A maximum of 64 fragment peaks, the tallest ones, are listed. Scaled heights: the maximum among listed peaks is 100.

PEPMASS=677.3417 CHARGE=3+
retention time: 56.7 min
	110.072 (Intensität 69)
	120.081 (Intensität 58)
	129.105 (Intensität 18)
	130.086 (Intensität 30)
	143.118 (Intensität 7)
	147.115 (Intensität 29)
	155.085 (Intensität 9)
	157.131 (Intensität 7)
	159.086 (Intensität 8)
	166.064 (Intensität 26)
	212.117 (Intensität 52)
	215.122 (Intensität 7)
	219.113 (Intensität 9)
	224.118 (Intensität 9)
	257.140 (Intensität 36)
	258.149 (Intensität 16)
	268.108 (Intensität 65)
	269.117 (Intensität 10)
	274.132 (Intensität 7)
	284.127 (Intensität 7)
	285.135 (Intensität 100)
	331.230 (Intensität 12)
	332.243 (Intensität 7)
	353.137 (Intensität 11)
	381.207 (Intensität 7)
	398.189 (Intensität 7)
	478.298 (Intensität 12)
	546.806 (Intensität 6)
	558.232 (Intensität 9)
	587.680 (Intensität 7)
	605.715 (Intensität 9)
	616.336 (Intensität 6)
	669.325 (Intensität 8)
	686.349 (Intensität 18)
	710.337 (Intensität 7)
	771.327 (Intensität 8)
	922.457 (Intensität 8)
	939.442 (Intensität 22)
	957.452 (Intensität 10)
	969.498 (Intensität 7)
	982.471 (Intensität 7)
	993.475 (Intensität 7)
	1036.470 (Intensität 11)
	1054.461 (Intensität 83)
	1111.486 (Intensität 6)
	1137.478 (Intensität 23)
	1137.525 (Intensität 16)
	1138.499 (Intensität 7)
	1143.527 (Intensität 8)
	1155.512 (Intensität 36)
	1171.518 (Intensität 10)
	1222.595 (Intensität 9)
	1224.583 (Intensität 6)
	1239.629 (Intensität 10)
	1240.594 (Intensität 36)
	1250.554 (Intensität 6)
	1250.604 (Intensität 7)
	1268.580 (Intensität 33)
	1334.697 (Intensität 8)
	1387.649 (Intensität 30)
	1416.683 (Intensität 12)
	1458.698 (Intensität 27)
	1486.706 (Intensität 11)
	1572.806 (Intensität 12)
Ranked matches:
1) FHPGENVGRGGDDTLFALK	low
Precursor neutral mass: 2029.003 Da
Peak identities: Imm-H (110.072); Imm-F (120.081); y1-NH3+ (130.086); y1+ (147.115); a2+ (257.140); b2+ (285.135); y3+ (331.230); y4+ (478.298); y12-H2O++ (616.336)

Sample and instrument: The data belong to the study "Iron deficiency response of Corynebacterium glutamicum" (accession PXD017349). Taxonomy: Corynebacterium glutamicum ATCC 13032. Sample conditions: strain: ATCC 13032; genotype: wild type; material: cells; medium: glucose minimal medium; time: late exponential phase; treatment: regular iron; dose: 36 µM iron. The sample was digested using trypsin. Acquisition was done on TripleTOF 6600.